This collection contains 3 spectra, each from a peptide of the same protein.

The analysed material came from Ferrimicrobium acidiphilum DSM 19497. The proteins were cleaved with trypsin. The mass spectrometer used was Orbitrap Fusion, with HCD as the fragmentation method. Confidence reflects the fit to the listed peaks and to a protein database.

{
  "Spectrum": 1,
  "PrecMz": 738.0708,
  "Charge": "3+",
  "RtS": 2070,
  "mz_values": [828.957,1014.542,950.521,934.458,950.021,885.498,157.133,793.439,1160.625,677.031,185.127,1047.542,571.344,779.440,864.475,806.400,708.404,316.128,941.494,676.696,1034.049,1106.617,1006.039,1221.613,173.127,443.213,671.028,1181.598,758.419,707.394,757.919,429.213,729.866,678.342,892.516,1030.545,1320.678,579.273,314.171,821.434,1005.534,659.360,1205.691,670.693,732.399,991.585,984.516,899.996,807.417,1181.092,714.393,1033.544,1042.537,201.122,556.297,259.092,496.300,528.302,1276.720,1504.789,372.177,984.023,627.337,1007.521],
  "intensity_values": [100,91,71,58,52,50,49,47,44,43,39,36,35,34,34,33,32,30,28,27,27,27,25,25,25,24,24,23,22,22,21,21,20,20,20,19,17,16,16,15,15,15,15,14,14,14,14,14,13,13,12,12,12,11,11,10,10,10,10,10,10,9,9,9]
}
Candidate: ALEELAATHAVDVLAHPDLVK 99%
Assigned peaks: 571.344 = y5, 708.404 = y6, 779.440 = y7, 892.516 = y8, 991.585 = y9, 496.300 = y9^2+, 1106.617 = y10, 1205.691 = y11, 1276.720 = y12, 707.394 = y13^2+, 757.919 = y14^2+, 793.439 = y15^2+, 828.957 = y16^2+, 885.498 = y17^2+, 950.021 = y18^2+, 1014.542 = y19^2+, 676.696 = y19^3+, 714.393 = y20^3+, 185.127 = b2, 314.171 = b3, 443.213 = b4, 556.297 = b5, 627.337 = b6, 1007.521 = b10, 1221.613 = b12, 1320.678 = b13, 1504.789 = b15, 821.434 = b16^2+, 984.023 = b19^2+, 1033.544 = b20^2+, 1005.534 = y19-H2O^2+, 157.133 = a2, 528.302 = a5, 732.399 = precursor-NH3^3+, 259.092 = int. EE, 372.177 = int. LEE, 677.031 = y19^3+ isotope, 758.419 = y14^2+ isotope, 950.521 = y18^2+ isotope, 1006.039 = y19-H2O^2+ isotope, 1034.049 = b20^2+ isotope
Likely interfering peptide: WELLQQVDTSTR (2+, m/z 738.38): 316.128 = b2, 429.213 = b3, 579.273 = y5, 678.342 = y6, 806.400 = y7, 934.458 = y8, 1047.542 = y9, 1160.625 = y10

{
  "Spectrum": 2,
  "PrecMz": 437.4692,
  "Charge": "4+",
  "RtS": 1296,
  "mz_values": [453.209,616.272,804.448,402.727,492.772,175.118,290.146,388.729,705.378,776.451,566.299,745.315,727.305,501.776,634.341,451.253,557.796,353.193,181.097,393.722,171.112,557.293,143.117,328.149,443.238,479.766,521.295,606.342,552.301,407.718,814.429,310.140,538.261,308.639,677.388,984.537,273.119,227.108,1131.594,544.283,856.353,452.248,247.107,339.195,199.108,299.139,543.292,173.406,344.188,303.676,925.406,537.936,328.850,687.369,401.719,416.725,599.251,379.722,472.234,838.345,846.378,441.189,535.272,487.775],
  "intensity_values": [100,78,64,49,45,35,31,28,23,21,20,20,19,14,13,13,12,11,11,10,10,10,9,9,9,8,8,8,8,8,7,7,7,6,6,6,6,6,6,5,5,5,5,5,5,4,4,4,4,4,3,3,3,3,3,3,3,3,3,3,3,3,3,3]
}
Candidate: VAGHRPSVPTEYYDR 99%
Assigned peaks: 175.118 = y1, 290.146 = y2, 453.209 = y3, 227.108 = y3^2+, 616.272 = y4, 308.639 = y4^2+, 745.315 = y5, 171.112 = b2, 521.295 = b5, 705.378 = b7, 353.193 = b7^2+, 804.448 = b8, 402.727 = b8^2+, 451.253 = b9^2+, 501.776 = b10^2+, 1131.594 = b11, 566.299 = b11^2+, 273.119 = y2-NH3, 599.251 = y4-NH3, 727.305 = y5-H2O, 925.406 = y7-H2O, 687.369 = b7-H2O, 344.188 = b7-H2O^2+, 393.722 = b8-H2O^2+, 984.537 = b10-H2O, 492.772 = b10-H2O^2+, 557.293 = b11-H2O^2+, 143.117 = a2, 677.388 = a7, 776.451 = a8, 181.097 = int. PT-H2O, 199.108 = int. PT, 310.140 = int. PTE-H2O, 328.149 = int. PTE, 557.796 = b11-H2O^2+ isotope

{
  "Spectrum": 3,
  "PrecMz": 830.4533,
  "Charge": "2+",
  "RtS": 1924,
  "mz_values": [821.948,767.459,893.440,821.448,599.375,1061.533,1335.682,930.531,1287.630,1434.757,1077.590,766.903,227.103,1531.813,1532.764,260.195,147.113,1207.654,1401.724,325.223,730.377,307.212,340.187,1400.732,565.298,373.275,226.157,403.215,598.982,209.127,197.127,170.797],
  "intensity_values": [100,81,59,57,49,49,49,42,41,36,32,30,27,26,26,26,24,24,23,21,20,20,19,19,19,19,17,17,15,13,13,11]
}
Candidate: KPVEEFYPAPELLK 99%
Assigned peaks: 147.113 = y1, 260.195 = y2, 373.275 = y3, 599.375 = y5, 767.459 = y7, 930.531 = y8, 1077.590 = y9, 1335.682 = y11, 1434.757 = y12, 1531.813 = y13, 226.157 = b2, 325.223 = b3, 730.377 = b6, 893.440 = b7, 1061.533 = b9, 1287.630 = b11, 1400.732 = b12, 209.127 = b2-NH3, 307.212 = b3-H2O, 565.298 = b5-H2O, 821.448 = precursor-H2O^2+, 821.948 = precursor-NH3^2+, 197.127 = int. PV, 227.103 = int. PE, 340.187 = int. PEL, 1401.724 = b12 isotope

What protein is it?
Histidinol-phosphatase (FEAC_18500, A0A0D8FTC4).

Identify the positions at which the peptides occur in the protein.
ALEELAATHAVDVLAHPDLVK (168-188), VAGHRPSVPTEYYDR (189-203), KPVEEFYPAPELLK (224-237).

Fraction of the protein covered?
50 of its 290 residues (17%).